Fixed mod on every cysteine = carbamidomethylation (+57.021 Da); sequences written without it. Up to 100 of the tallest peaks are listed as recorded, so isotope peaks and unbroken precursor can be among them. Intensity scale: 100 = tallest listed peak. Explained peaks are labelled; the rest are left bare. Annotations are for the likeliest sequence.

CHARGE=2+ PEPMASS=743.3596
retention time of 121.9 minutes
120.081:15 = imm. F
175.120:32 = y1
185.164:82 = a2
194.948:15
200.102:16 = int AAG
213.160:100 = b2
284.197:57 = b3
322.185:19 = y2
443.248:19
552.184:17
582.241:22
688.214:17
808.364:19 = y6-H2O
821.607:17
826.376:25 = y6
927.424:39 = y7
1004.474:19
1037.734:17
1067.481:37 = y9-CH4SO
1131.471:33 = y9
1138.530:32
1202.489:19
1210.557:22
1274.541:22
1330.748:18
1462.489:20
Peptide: VLAAGM[Oxidation]TM[Oxidation]EDIFR [99%]
Explained intensity: 63%; Bonds covered: 7 of 12; From protein: Flotillin-like (LOC112279434, A0A2K1KVH5); Protein positions: 108-120; Order not fixed by the main ion series: V1-L2, G5-M6, M8-I11

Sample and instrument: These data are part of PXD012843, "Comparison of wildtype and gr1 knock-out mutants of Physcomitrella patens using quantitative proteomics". The biological material was derived from Physcomitrium patens. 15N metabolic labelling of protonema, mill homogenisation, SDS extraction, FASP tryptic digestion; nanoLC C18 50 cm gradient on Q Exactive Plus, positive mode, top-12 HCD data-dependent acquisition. Sample conditions: material: protonema; treatment: high light; time: 1 h; mixed genotypes: wild type background (plastid roGFP2 sensor line) and gr1 knockout. For digestion, trypsin was used. Dissociation method: HCD.